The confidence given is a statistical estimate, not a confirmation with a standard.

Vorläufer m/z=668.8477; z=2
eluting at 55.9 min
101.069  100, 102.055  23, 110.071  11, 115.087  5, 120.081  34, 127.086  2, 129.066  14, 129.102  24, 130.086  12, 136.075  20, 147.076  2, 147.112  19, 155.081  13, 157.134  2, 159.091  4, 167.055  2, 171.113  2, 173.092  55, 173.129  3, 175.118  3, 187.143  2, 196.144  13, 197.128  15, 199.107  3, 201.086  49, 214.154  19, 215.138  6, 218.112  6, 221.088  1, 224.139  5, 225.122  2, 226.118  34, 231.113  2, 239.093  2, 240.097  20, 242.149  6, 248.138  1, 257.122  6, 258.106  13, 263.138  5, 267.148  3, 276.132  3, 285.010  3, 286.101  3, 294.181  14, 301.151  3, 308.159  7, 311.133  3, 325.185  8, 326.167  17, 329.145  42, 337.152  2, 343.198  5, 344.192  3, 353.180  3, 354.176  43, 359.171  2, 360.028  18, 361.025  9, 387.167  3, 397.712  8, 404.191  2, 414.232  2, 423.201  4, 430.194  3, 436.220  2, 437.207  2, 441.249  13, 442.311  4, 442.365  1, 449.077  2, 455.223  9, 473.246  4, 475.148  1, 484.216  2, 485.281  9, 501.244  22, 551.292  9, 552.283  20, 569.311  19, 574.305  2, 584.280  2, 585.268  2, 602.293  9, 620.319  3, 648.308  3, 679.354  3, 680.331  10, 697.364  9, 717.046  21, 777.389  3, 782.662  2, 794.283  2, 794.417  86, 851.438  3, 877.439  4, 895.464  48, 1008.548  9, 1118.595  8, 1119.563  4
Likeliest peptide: AEQITPQQFFK 0.99
PTMs: none; Formula: C62H93N15O18; Theoretical neutral mass: 1335.6823 Da; Intensity explained: 65%; Bonds covered: 9 of 10; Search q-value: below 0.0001; Source protein: Aminopeptidase (HMPREF9195_01601, A0AA87NSB9); Position in protein: 238-248
Annotated peaks: 102.055 is imm(E), 120.081 is imm(F), 129.102 is y1-H2O, 130.086 is y1-NH3, 147.112 is y1, 171.113 is internal TP-CO, 173.092 is a2, 187.143 is internal IT-CO, 197.128 is internal IT-H2O, 199.107 is internal TP, 201.086 is b2, 214.154 is internal QI-CO, 215.138 is internal IT, 226.118 is internal PQ, 240.097 is internal EQ-H2O, 242.149 is internal QI, 248.138 is internal QF-CO, 257.122 is internal QQ, 258.106 is internal EQ, 276.132 is internal QF, 294.181 is y2, 301.151 is a3, 311.133 is b3-H2O, 325.185 is internal QIT-H2O, 329.145 is b3, 343.198 is internal QIT, 354.176 is internal PQQ, 397.712 is y6^2+, 404.191 is internal QQF, 423.201 is internal QFF, 441.249 is y3, 455.223 is internal TPQQ, 501.244 is internal PQQF, 551.292 is y4-H2O, 552.283 is y4-NH3, 569.311 is y4, 648.308 is internal PQQFF, 697.364 is y5, 777.389 is y6-NH3, 794.417 is y6, 895.464 is y7, 1008.548 is y8, 1118.595 is y9-H2O

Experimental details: Conditions of this sample: material: cell pellet. Peptides were produced with trypsin as the protease. Spectra were acquired on Q Exactive.